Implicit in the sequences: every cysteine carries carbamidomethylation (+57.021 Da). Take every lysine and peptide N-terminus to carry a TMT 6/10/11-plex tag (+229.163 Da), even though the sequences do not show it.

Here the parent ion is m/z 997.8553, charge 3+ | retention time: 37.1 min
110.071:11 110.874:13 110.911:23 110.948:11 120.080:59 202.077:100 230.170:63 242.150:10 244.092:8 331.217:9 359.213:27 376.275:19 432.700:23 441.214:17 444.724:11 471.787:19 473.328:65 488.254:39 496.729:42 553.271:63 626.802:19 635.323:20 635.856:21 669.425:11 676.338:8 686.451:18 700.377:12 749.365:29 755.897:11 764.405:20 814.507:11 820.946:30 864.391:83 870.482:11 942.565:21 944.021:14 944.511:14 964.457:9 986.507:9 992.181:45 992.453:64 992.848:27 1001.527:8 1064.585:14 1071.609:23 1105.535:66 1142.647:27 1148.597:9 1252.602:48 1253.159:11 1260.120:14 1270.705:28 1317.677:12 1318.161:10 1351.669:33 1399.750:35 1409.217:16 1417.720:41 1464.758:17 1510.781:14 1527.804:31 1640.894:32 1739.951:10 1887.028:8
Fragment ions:
376.275 → y1+ +K
473.328 → y2+ +P
686.451 → y4+ +GR
814.507 → y5+ +Q
942.565 → y6+ +Q
471.787 → y6++
1071.609 → y7+ +E
1142.647 → y8+ +A
1270.705 → y9+ +Q
635.856 → y9++
1399.750 → y10+ +Q(deam)
700.377 → y10++
1527.804 → y11+ +Q
764.405 → y11++
1640.894 → y12+ +L
820.946 → y12++
1739.951 → y13+ +V
870.482 → y13++
1887.028 → y14+ +F
944.021 → y14++
1064.585 → y16++ +QL
359.213 → b1+ +E
488.254 → b2+ +E
635.323 → b3+ +F
749.365 → b4+ +N
864.391 → b5+ +D
992.453 → b6+ +Q
1105.535 → b7+ +L
1252.602 → b8+ +F
1351.669 → b9+ +V
1464.758 → b10+ +L
1260.120 → b19++
669.425 → y4-NH3+
1510.781 → y11-NH3+
755.897 → y11-NH3++
331.217 → a1+
964.457 → a6+
992.181 → prec-NH3+++
242.150 → internal QL
244.092 → internal DQ
120.080 → imm. F
230.170 → tag ion
First choice: EEFNDQLFVLQQ(deam)QAEQQGRPK 0.98
Modified residues: deamidation on Q12; Formula: C126[13C]8H209N33[15N]2O42; Error: -2.1 ppm; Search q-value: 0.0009

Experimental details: The sample comes from Chryseobacterium sp. P567. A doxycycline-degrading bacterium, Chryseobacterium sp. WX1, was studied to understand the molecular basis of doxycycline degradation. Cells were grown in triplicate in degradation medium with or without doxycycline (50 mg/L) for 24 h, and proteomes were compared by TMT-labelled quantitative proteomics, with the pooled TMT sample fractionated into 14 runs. Conditions of this sample: strain: WX1; material: cells; time: 24 h; medium: doxycycline degradation medium. Protease used: trypsin. Instrument and fragmentation method: Orbitrap Exploris 480, HCD.